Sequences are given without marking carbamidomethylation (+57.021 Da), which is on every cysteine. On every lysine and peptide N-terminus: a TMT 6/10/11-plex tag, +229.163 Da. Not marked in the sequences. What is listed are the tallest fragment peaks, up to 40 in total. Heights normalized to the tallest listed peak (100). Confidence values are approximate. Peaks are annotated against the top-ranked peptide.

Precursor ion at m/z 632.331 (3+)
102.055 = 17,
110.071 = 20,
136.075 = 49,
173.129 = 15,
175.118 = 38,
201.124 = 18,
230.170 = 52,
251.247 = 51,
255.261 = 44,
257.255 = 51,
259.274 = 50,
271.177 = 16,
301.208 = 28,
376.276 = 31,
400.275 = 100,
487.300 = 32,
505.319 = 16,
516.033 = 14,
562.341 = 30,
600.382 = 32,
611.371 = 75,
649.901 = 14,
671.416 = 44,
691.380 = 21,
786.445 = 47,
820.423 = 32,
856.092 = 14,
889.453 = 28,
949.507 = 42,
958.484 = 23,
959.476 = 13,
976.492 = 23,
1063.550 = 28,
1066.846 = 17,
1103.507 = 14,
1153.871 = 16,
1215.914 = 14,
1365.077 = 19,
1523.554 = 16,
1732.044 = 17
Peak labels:
376.276,y1 +K
505.319,y2 +E
562.341,y3 +G
691.380,y4 +E
820.423,y5 +E
301.208,b1 +A
400.275,b2 +V
611.371,b4 +PN
889.453,b6 +YD
976.492,b7 +S
958.484,b7-H2O
959.476,b7-NH3
102.055,immonium E
136.075,immonium Y
230.170,tag ion
Leading candidate: AVPNYDSVEEGEK
Est. probability: 99%
Other contenders: none in contention
Matched intensity: 44% | Bonds covered: 10 of 12 | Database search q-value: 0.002 | Taxon: Mytilus galloprovincialis

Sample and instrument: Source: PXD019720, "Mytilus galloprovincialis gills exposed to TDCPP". Biological source: Mytilus galloprovincialis. Experimental condition: run type: fraction series; material: gills; mixed conditions: control, solvent control (acetone) and TDCPP 10 µg/L at 7 and 28 days; extract: high pH reversed-phase peptide fraction; fraction: fraction 1. Digestion of the proteins employed trypsin. Measured on LTQ Orbitrap Elite.